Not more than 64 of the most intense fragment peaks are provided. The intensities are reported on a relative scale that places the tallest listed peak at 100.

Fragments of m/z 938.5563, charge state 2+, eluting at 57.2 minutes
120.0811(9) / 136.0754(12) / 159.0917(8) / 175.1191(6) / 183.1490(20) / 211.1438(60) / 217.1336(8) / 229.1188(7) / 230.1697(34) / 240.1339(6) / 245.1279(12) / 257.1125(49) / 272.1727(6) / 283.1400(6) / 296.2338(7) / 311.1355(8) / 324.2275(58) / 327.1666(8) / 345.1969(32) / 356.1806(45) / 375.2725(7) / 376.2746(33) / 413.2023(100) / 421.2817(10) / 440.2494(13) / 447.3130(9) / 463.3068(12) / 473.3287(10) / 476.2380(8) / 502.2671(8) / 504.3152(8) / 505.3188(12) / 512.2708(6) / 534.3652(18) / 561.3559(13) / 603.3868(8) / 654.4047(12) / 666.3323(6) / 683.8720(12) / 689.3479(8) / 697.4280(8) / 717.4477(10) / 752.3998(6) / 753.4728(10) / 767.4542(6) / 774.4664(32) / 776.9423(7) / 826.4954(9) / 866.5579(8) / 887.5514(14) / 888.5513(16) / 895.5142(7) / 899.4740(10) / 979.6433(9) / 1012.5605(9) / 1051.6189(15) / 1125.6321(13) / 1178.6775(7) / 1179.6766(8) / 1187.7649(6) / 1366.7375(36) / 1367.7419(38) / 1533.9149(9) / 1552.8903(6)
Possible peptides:
1. (tmt)-MDVNPILIEVFK(tmt): probable
Formula: C82[13C]8H148N16[15N]2O22S; Calculated monoisotopic mass: 1875.0945 Da; Share of listed intensity explained: 13%; Backbone bonds with an ion: 6 of 11; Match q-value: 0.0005; Measured neutral mass: 1875.098 Da
Fragment matches: 376.2746 is y1, 1187.7649 is y8, 476.2380 is b2, 689.3479 is b4, 899.4740 is b6, 1012.5605 is b7, 1125.6321 is b8, 120.0811 is imm(F), 230.1697 is intact tag

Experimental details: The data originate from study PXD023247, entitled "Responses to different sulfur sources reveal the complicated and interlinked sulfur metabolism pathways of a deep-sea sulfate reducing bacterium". Biological source: Oceanidesulfovibrio marinus. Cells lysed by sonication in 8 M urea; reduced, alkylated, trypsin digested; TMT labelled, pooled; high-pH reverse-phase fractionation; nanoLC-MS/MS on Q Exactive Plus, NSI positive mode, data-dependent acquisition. Recorded for this sample: run type: fraction series; strain: CS1; material: cells. Protease for the digest: trypsin. MS2 spectra: HCD, acquired on Q Exactive Plus.